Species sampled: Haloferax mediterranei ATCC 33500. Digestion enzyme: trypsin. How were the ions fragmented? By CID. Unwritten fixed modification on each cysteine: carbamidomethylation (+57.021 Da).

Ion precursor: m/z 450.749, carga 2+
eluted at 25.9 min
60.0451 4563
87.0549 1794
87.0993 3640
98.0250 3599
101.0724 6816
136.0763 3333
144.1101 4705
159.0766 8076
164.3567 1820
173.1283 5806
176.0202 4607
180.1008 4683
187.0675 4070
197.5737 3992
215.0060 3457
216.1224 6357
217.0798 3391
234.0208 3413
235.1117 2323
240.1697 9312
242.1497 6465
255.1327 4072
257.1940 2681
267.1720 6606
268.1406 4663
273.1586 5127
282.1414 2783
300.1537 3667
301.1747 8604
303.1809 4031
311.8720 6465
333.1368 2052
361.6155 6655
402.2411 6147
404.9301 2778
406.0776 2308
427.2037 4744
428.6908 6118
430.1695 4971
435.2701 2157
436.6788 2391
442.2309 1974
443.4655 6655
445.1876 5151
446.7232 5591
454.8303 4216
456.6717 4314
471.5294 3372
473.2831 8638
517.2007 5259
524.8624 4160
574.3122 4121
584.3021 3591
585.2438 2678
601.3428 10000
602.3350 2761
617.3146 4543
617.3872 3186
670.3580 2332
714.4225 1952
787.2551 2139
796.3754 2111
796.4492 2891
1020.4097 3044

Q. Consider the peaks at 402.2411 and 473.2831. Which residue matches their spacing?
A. A gap of 71.0420 fits alanine (A), residue mass 71.0371.

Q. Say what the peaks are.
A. y2 +QR at 303.1809; y3 +V at 402.2411; y4 +A at 473.2831; y5 +Q at 601.3428; y5²⁺ at 301.1747; y6 +L at 714.4225; b3 +DAL at 300.1537; b3-H2O at 282.1414; a2 at 159.0766; parent-NH3²⁺ at 442.2309; imm(Q) at 101.0724

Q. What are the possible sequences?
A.
1. DALQAVQR - 0.99

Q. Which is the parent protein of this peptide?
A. histidine kinase (oye2, I3R4V4), residues 397 to 404.

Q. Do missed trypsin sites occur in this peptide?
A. No, none.